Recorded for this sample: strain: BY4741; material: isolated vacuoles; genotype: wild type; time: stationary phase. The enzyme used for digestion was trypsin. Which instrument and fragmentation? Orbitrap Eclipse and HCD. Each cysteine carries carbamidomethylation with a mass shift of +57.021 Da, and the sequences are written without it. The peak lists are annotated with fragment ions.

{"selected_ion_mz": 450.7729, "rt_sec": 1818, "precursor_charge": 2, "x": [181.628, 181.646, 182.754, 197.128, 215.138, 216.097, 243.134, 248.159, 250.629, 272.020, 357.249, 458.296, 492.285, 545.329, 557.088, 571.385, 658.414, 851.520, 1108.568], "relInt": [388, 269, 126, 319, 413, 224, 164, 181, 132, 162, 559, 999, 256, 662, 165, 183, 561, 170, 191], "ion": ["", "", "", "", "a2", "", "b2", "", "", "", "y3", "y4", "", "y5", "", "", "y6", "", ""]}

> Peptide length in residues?
Length: 8 residues.

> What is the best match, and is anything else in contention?
ELLSTPLK
Match confidence: 99%